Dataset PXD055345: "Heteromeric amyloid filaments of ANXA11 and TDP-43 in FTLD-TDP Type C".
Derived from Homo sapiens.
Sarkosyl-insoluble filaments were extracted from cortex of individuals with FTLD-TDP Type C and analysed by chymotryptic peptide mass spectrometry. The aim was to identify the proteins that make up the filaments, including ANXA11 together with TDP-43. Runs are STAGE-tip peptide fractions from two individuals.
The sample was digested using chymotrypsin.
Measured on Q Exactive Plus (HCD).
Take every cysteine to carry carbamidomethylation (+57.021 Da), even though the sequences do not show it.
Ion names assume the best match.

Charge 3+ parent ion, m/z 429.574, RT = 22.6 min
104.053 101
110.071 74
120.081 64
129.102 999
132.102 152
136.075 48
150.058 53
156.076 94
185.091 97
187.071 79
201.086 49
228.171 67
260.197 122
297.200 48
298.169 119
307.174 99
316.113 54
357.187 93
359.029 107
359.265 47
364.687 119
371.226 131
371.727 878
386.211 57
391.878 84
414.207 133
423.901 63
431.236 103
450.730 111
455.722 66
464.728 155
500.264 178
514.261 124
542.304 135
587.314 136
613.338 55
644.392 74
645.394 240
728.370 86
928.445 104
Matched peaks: 132.10 is y1; 260.20 is y2; 359.27 is y3; 357.19 is b3; 414.21 is b4; 542.30 is b5; 613.34 is b6; 307.17 is b6++; 728.37 is b7; 364.69 is b7++; 928.45 is b9; 464.73 is b9++; 514.26 is b10++; 298.17 is b6-H2O++; 455.72 is b9-H2O++; 386.21 is a4; 423.90 is parent-NH3+++; 316.11 is int. DAE
Possible sequences:
- RAEGKADAEVKL | almost certain, 99%
Mods: none
Elemental formula: C54H95N17O19
Explained intensity: 32%
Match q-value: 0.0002
Source protein: Ganglioside-induced differentiation-associated protein 1 (GDAP1, Q8TB36)
Residues: 15-26
Stretches of unproven order: R1-E3, A8-E9